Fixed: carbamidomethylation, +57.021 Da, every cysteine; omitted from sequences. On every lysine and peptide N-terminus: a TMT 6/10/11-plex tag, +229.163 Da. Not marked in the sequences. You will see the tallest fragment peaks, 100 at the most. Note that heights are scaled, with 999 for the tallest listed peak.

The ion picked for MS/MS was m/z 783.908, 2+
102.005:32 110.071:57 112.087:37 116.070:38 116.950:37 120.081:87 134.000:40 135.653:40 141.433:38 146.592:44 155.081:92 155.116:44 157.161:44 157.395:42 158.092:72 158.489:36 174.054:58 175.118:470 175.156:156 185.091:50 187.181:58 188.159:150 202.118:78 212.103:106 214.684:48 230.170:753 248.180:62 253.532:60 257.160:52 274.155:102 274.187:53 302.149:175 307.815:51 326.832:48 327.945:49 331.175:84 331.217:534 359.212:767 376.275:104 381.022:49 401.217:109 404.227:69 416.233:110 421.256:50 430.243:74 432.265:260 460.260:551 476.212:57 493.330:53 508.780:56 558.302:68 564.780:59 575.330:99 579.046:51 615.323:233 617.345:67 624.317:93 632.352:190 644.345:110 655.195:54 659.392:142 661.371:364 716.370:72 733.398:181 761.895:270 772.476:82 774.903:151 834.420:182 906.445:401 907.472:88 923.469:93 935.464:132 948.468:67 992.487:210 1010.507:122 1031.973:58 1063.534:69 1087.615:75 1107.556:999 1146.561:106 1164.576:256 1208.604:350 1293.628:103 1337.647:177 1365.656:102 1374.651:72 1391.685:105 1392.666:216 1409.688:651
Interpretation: ETPSW[Trp->Kynurenin]TGPGFVR (confidence 90%)
Modifications: oxidation to kynurenine on W5 | Elemental formula: C68[13C]4H108N17[15N]O21 | Monoisotopic mass: 1565.8041 Da | Precursor neutral mass: 1565.801 Da | Order taken from the database: P8-G9
Annotation:
175.12 → y1
274.19 → y2
421.26 → y3
575.33 → y5
632.35 → y6
733.40 → y7
923.47 → y8
1010.51 → y9
1107.56 → y10
1208.60 → y11
359.21 → b1
460.26 → b2
644.35 → b4
834.42 → b5
935.46 → b6
992.49 → b7
1146.56 → b9
1293.63 → b10
158.09 → y1-NH3
257.16 → y2-NH3
404.23 → y3-NH3
558.30 → y5-NH3
615.32 → y6-NH3
716.37 → y7-NH3
906.45 → y8-NH3
331.22 → a1
432.27 → a2
907.47 → a6
774.90 → precursor-H2O²⁺
155.08 → internal GP
185.09 → internal PS
212.10 → internal GPG
302.15 → internal PGF
401.22 → internal PGFV
476.21 → internal TPSW[Trp->Kynurenin]
112.09 → immonium R-NH3
120.08 → immonium F
230.17 → cleaved tag

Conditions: The sample was taken from Mus musculus. Sample details: strain: C57BL/6J; genotype: wild type. Protease: trypsin. What were the spectra measured on? Orbitrap Fusion Lumos.